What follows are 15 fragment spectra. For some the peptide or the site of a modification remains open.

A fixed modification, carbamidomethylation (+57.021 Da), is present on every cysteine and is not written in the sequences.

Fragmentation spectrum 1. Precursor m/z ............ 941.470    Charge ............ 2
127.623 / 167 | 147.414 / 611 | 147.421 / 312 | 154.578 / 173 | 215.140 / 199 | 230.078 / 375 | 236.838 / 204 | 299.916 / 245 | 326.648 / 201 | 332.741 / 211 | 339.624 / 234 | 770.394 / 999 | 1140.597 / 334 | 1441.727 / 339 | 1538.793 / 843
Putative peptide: DNLPATEHLCNLLSQR picked at isotope +1
Estimated probability: 0.90
Competing matches: none found
Assigned peaks: 230.078 b2 | 1140.597 y9 | 1441.727 y12 | 1538.793 y13

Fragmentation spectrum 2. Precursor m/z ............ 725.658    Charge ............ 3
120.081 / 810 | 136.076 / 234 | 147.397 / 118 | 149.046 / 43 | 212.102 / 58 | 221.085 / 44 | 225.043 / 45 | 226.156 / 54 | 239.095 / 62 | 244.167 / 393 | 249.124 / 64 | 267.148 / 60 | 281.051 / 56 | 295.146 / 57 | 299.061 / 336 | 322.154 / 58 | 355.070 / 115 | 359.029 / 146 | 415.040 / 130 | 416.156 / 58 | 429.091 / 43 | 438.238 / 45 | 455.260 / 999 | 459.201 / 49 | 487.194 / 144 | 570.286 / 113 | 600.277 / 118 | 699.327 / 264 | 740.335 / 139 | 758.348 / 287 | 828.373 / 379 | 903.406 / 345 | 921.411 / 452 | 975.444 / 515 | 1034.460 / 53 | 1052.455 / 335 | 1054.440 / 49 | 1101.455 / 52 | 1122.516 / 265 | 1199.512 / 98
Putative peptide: YDHALGTYMFFEEDPNPK picked at isotope +1
Estimated probability: 0.99
Competing matches: none found
Assigned peaks: 120.081 immonium F | 136.076 immonium Y | 212.102 int(PN) | 226.156 y2-H2O | 244.167 y2 | 267.148 int(FF-CO) | 295.146 int(FF) | 416.156 b3 | 438.238 y4-NH3 | 455.260 y4 | 459.201 a4 | 487.194 b4 | 570.286 y5 | 600.277 b5 | 699.327 y6 | 740.335 b7-H2O | 758.348 b7 | 828.373 y7 | 903.406 b8-H2O | 921.411 b8 | 975.444 y8 | 1052.455 b9 | 1122.516 y9 | 1199.512 b10

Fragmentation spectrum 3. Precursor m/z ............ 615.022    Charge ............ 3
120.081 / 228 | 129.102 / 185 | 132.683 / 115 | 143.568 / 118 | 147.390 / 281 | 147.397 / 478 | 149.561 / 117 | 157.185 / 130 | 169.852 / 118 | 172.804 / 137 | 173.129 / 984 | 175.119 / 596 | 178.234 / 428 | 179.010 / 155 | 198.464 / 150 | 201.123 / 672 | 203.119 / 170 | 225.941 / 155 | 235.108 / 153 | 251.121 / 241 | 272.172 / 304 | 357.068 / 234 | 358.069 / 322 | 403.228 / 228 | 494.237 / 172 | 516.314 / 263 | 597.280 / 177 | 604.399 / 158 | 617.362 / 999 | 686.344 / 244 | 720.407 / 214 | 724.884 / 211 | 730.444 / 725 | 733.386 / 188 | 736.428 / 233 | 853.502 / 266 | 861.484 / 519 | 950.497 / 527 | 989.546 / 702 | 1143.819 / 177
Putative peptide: SLLKPQSVQMLTLLDR picked at isotope +1
Estimated probability: 0.99
Competing matches: none found
Assigned peaks: 173.129 a2 | 175.119 y1 | 201.123 b2 | 403.228 y3 | 516.314 y4 | 617.362 y5 | 720.407 b13^2 | 730.444 y6 | 736.428 b7-H2O | 853.502 b8 | 861.484 y7 | 989.546 y8

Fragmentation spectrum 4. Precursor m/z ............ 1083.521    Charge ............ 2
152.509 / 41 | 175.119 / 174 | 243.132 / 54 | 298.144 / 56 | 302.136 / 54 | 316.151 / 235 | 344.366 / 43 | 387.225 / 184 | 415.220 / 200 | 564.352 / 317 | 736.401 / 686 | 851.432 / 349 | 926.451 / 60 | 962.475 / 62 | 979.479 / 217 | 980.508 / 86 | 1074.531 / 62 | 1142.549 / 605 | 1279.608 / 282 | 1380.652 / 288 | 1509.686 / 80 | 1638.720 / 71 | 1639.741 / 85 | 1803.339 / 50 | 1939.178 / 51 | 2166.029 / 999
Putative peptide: ISDVLEETHYQN[+0.9840]GDYIIR
Estimated probability: 0.99
Competing matches: none found
Assigned peaks: 175.119 y1 | 298.144 b3-H2O | 302.136 int(SDV) | 316.151 b3 | 387.225 a4 | 415.220 b4 | 564.352 y4 | 736.401 y6 | 851.432 y7 | 979.479 y8 | 1074.531 prec-H2O^2 | 1142.549 y9 | 1279.608 y10 | 1380.652 y11 | 1509.686 y12 | 2166.029 prec

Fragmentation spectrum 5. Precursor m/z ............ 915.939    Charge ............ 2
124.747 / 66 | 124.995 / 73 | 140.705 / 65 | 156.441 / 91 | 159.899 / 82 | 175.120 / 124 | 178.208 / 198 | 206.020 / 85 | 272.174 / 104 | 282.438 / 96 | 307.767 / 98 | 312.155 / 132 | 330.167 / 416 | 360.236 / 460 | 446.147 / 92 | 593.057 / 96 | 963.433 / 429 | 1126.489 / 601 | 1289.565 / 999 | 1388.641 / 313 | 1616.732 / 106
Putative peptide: LTDIVYYGNEGMN[+0.9840]GKR
Estimated probability: 0.98
Competing matches: none found
Assigned peaks: 175.120 y1 | 312.155 b3-H2O | 330.167 b3 | 360.236 y3 | 963.433 y9 | 1126.489 y10 | 1289.565 y11 | 1388.641 y12 | 1616.732 y14

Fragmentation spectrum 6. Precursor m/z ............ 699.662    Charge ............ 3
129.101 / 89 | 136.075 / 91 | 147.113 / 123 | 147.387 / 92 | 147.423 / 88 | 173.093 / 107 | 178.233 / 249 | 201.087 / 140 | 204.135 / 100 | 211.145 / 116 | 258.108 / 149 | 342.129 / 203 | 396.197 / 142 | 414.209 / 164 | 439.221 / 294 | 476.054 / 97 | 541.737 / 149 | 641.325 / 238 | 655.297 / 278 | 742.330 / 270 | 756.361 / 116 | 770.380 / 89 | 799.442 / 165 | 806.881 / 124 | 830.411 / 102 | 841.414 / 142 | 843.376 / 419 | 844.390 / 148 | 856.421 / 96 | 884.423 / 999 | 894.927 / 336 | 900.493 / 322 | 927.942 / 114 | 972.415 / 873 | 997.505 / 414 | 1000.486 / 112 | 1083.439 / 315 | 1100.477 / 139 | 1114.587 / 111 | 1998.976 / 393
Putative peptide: no peptide assigned

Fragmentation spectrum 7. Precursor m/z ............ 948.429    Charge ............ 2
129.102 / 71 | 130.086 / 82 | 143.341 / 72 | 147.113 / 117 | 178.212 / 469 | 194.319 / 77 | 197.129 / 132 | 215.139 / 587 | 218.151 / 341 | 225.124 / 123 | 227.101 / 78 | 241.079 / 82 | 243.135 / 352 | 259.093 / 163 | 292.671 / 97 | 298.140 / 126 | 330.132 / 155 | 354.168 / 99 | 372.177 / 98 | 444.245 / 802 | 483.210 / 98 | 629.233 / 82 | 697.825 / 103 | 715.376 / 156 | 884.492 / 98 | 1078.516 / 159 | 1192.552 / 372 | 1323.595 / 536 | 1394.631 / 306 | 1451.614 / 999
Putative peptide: EIEEAMNTFDRDPEAK picked at isotope +1
Estimated probability: 0.99
Competing matches: none found
Assigned peaks: 129.102 y1-H2O | 130.086 y1-NH3 | 147.113 y1 | 215.139 a2 | 218.151 y2 | 225.124 b2-H2O | 227.101 int(PE) | 243.135 b2 | 259.093 int(EE) | 298.140 int(PEA) | 330.132 int(EEA) | 354.168 b3-H2O | 372.177 b3 | 444.245 y4 | 483.210 b4-H2O | 697.825 y12^2 | 715.376 y6 | 1078.516 y9 | 1192.552 y10 | 1323.595 y11 | 1394.631 y12 | 1451.614 b12

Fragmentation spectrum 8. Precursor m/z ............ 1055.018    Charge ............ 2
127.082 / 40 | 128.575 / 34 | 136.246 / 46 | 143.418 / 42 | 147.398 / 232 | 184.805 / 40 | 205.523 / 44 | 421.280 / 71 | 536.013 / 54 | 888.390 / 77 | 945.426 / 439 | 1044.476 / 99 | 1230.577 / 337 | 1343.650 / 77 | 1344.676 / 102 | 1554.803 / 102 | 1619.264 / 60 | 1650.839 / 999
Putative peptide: AGAEEPPLLWVGPQAADCAR picked at isotope +1
Estimated probability: 0.90
Competing matches: none found
Assigned peaks: 421.280 int(PPLL) | 888.390 y8 | 945.426 y9 | 1044.476 y10 | 1230.577 y11 | 1343.650 y12 | 1650.839 y15

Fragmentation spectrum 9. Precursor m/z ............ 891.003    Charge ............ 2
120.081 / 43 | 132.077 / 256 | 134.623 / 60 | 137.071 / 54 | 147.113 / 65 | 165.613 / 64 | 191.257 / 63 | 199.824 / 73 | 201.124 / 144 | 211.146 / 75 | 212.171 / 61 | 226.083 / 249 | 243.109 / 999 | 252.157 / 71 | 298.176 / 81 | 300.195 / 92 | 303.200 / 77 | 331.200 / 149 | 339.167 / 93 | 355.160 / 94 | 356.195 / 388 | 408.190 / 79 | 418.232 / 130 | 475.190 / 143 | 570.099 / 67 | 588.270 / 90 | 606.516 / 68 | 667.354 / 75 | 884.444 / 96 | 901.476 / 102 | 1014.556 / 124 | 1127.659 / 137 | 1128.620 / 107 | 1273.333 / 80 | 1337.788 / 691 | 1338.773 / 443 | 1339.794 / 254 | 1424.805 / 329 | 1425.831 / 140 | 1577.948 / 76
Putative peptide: NQLSPILIQQNLSPSK picked at isotope +1
Estimated probability: 0.99
Competing matches: none found
Assigned peaks: 147.113 y1 | 201.124 int(LS) | 211.146 int(PI) | 226.083 b2-NH3 | 243.109 b2 | 298.176 int(LSP) | 331.200 y3 | 339.167 b3-NH3 | 356.195 b3 | 418.232 y4 | 884.444 y8-NH3 | 901.476 y8 | 1014.556 y9 | 1127.659 y10 | 1337.788 y12 | 1424.805 y13

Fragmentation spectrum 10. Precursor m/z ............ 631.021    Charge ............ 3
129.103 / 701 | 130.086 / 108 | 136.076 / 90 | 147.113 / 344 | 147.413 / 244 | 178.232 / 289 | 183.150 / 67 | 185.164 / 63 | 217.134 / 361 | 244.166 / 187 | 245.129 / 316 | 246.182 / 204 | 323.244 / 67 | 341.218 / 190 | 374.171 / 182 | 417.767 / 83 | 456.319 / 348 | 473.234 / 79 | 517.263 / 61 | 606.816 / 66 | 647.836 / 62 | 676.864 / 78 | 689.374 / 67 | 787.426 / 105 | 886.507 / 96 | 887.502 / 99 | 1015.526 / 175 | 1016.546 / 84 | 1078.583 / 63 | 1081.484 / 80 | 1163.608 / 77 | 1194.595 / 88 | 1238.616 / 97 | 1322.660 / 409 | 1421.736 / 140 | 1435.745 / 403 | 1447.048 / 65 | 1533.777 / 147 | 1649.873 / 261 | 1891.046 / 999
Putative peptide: KLVQALCN[+0.9840]EHQIPLVK
Estimated probability: 0.98
Competing matches: none found
Assigned peaks: 129.103 y1-H2O | 130.086 y1-NH3 | 147.113 y1 | 246.182 y2 | 323.244 b3-H2O | 341.218 int(LVQ) | 417.767 y7^2 | 456.319 y4 | 1078.583 y9 | 1194.595 b10 | 1238.616 y10 | 1322.660 b11 | 1435.745 b12 | 1533.777 y13-NH3 | 1649.873 y14 | 1891.046 prec

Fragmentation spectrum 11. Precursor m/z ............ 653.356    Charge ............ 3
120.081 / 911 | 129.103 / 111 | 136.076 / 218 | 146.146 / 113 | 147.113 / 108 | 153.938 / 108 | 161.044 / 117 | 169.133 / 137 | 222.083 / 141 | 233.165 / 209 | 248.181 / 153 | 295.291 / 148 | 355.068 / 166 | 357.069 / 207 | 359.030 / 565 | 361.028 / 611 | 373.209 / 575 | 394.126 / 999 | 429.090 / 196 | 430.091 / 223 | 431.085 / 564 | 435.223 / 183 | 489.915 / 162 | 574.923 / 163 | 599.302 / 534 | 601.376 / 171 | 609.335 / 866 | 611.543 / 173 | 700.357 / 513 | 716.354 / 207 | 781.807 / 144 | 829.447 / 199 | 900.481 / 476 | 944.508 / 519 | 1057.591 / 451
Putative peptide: LFDASSLPLISITPEPEK picked at isotope +1
Estimated probability: 0.90
Competing matches: none found
Assigned peaks: 120.081 immonium F | 129.103 y1-H2O | 147.113 y1 | 233.165 a2 | 373.209 y3 | 599.302 y5 | 700.357 y6 | 716.354 b7-H2O | 944.508 b9 | 1057.591 b10

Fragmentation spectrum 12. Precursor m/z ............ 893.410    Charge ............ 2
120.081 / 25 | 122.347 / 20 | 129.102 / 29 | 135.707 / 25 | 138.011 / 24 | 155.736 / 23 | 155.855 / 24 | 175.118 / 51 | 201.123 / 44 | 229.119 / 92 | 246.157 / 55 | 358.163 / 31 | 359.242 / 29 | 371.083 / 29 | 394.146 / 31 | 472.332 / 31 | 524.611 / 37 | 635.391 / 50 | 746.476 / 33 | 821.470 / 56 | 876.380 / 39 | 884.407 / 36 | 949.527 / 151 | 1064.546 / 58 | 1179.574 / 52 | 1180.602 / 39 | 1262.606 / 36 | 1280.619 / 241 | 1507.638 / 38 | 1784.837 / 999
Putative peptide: VEEM[+15.9949]TDDGAWYLIAR picked at isotope +1
Estimated probability: 0.99
Competing matches: none found
Assigned peaks: 175.118 y1 | 201.123 a2 | 229.119 b2 | 246.157 y2 | 358.163 b3 | 359.242 y3 | 472.332 y4 | 635.391 y5 | 821.470 y6 | 884.407 prec-NH3^2 | 949.527 y8 | 1064.546 y9 | 1179.574 y10 | 1262.606 y11-H2O | 1280.619 y11

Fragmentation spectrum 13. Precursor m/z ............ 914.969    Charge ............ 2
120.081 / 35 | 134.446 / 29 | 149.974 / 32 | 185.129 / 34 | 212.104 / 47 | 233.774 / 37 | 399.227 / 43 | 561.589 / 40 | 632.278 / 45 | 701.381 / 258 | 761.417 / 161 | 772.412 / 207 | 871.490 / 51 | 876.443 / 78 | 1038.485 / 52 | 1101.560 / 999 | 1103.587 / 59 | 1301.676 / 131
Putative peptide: TPSLESLPGAN[+0.9840]SIGSLER
Estimated probability: 0.90
Competing matches: none found
Assigned peaks: 399.227 b4 | 761.417 y7 | 772.412 y15^2 | 876.443 y8 | 1101.560 y11 | 1301.676 y13

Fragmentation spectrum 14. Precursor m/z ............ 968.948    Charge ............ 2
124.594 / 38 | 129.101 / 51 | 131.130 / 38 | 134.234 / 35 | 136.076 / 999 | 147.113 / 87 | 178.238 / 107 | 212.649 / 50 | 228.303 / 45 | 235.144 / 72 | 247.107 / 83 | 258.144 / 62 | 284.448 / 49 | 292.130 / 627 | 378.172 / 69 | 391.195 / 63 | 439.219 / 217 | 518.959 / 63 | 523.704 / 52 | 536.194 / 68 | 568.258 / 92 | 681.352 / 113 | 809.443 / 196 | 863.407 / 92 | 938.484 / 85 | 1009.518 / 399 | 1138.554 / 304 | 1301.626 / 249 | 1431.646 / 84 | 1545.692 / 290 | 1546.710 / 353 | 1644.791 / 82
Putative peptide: AGYVDEYEAEKLEYEK picked at isotope +1
Estimated probability: 0.99
Competing matches: none found
Assigned peaks: 129.101 y1-H2O | 136.076 immonium Y | 147.113 y1 | 258.144 y2-H2O | 292.130 b3 | 391.195 b4 | 439.219 y3 | 568.258 y4 | 681.352 y5 | 809.443 y6 | 938.484 y7 | 1009.518 y8 | 1138.554 y9 | 1301.626 y10 | 1545.692 y12 | 1644.791 y13

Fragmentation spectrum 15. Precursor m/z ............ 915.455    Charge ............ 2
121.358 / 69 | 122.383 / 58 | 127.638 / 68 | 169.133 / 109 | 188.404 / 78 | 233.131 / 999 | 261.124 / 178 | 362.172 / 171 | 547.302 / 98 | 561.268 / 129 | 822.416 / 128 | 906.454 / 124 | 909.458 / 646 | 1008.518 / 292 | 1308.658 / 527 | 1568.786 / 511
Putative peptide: M[+15.9949]LPYTQAVSSTSTEGIK picked at isotope +1
Estimated probability: 0.90
Competing matches: none found
Assigned peaks: 233.131 a2 | 261.124 b2 | 362.172 int(PYT) | 547.302 y5 | 822.416 y8 | 906.454 prec-NH3^2 | 909.458 y9 | 1008.518 y10 | 1308.658 y13 | 1568.786 y15

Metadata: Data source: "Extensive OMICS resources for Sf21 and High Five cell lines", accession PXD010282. Organisms in this study: Spodoptera frugiperda and Trichoplusia ni. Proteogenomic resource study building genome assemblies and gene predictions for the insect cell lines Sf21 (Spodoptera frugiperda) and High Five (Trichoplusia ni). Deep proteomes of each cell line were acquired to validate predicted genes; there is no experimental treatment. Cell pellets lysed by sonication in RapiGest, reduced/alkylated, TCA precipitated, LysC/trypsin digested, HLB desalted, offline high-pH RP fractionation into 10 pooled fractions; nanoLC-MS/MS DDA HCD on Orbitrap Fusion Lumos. Digestion of the proteins employed trypsin. These are deconvoluted peaks, so an ion of higher charge, the precursor included, can appear at its 1+ m/z.